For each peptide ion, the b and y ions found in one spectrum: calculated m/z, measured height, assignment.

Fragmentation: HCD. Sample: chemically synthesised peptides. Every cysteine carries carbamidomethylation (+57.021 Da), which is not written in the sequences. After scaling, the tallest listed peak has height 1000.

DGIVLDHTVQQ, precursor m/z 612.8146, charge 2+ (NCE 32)
```text
147.076 800 (y1)
173.056 100 (b2)
275.135 180 (y2)
286.140 1000 (b3)
385.208 180 (b4)
475.251 80 (y4)
727.337 90 (y6)
750.378 130 (b7)
840.421 320 (y7)
851.426 250 (b8)
939.489 500 (y8)
950.494 150 (b9)
1078.553 180 (b10)
```

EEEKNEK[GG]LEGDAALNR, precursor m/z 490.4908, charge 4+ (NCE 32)
```text
175.119 120 (y1)
201.627 60 (y3(2+))
237.145 40 (y4(2+))
259.092 40 (b2)
289.162 450 (y2)
372.184 20 (b8(3+))
402.246 1000 (y3)
473.283 490 (y4)
496.227 10 (b12(3+))
544.320 140 (y5)
622.294 10 (b9(2+))
630.273 10 (b5)
659.347 30 (y6)
708.318 20 (b11(2+))
716.369 50 (y7)
759.316 50 (b6)
845.411 20 (y8)
1001.453 20 (b7)
```

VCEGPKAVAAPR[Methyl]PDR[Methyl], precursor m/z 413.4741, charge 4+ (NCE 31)
```text
189.135 110 (y1)
260.106 30 (b2)
370.214 30 (y6(2+))
401.214 50 (y3)
402.575 50 (y11(3+))
405.733 150 (y7(2+))
421.582 290 (y12(3+))
455.267 180 (y8(2+))
464.597 120 (y13(3+))
490.785 380 (y9(2+))
517.940 1000 (y14(3+))
554.833 100 (y10(2+))
603.359 130 (y11(2+))
631.870 280 (y12(2+))
696.391 30 (y13(2+))
```

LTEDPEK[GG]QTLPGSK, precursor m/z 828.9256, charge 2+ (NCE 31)
```text
147.113 40 (y1)
215.139 120 (b2)
234.145 40 (y2)
291.166 60 (y3)
388.219 1000 (y4)
459.209 100 (b4)
501.303 100 (y5)
599.825 630 (y10(2+))
602.351 100 (y6)
657.338 80 (y11(2+))
730.409 130 (y7)
772.384 60 (y13(2+))
927.442 50 (b7)
972.547 90 (y8)
1055.500 70 (b8)
1101.590 50 (y9)
1156.548 50 (b9)
1198.643 310 (y10)
1269.632 90 (b10)
1313.670 70 (y11)
1442.712 60 (y12)
```

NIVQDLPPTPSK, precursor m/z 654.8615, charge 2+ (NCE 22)
```text
147.113 20 (y1)
228.134 620 (b2)
327.203 370 (b3)
331.198 380 (y3)
455.261 60 (b4)
491.764 40 (y9(2+))
529.298 50 (y5)
541.298 330 (y10(2+))
570.288 140 (b5)
626.351 1000 (y6)
683.372 440 (b6)
739.435 130 (y7)
780.425 30 (b7)
854.462 260 (y8)
978.525 190 (b9)
982.520 550 (y9)
1081.589 700 (y10)
```

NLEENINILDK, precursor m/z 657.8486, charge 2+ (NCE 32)
```text
147.113 150 (y1)
228.134 1000 (b2)
262.140 380 (y2)
357.177 380 (b3)
375.224 450 (y3)
486.219 120 (b4)
488.308 220 (y4)
600.262 120 (b5)
602.351 440 (y5)
713.346 140 (b6)
715.435 170 (y6)
829.478 260 (y7)
958.520 420 (y8)
1087.563 610 (y9)
1200.647 10 (y10)
```

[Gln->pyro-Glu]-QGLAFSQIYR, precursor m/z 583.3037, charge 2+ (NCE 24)
```text
175.119 150 (y1)
282.145 240 (b3)
333.682 10 (y5(2+))
338.182 260 (y2)
353.182 660 (b4)
407.216 80 (y6(2+))
442.735 60 (y7(2+))
451.266 150 (y3)
499.277 20 (y8(2+))
500.250 230 (b5)
579.325 190 (y4)
587.282 50 (b6)
666.357 1000 (y5)
715.341 30 (b7)
813.425 470 (y6)
828.425 80 (b8)
884.462 70 (y7)
991.488 10 (b9)
```

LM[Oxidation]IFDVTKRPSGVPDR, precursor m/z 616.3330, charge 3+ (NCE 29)
```text
175.119 160 (y1)
261.127 330 (b2)
374.211 90 (b3)
387.199 10 (y3)
442.241 20 (y8(2+))
506.288 20 (y9(2+))
556.812 70 (y10(2+))
560.813 20 (b9(2+))
606.346 180 (y11(2+))
636.306 20 (b5)
663.860 240 (y12(2+))
727.373 50 (y7)
737.394 640 (y13(2+))
793.936 1000 (y14(2+))
836.940 40 (b15(2+))
867.454 70 (y15(2+))
```